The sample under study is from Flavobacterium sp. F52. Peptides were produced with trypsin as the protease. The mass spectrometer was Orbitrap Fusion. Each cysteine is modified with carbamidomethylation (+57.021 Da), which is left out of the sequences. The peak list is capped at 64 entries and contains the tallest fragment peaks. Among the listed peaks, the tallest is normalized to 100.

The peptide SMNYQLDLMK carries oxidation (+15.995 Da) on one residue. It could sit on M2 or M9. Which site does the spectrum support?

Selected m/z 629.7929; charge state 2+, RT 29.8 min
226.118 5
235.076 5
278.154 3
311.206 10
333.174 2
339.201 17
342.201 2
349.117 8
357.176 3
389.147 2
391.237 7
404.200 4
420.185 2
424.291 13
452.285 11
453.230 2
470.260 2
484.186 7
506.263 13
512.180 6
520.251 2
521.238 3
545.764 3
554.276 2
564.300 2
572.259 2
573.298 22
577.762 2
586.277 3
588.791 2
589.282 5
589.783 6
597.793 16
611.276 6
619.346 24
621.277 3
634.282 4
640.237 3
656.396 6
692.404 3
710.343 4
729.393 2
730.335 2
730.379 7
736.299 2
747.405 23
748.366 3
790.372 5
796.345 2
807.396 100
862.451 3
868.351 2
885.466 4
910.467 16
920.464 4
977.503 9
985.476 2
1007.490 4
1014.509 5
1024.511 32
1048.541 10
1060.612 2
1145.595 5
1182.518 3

When tested against y5 at 619.346, y6 at 747.405 and y8 at 1024.511, the placement at M2 holds and the placement at M9 does not. The site is M2, and the peptide is written SM[+15.9949]NYQLDLMK.

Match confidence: 99%
Annotation:
b2: 235.076
y2: 278.154
LDL internal: 342.201
b3: 349.117
QLD internal: 357.176
y3: 391.237
QLDL internal: 470.260
a4: 484.186
y4: 506.263
b4: 512.180
y9-CH4SO++: 554.276
y9-NH3++: 577.762
y9++: 586.277
precursor-CH4SO++: 597.793
y5: 619.346
precursor-NH3++: 621.277
b5: 640.237
y6-H2O: 729.393
y6-NH3: 730.379
b6-NH3: 736.299
y6: 747.405
b7: 868.351
y7: 910.467
y8-NH3: 1007.490
y8: 1024.511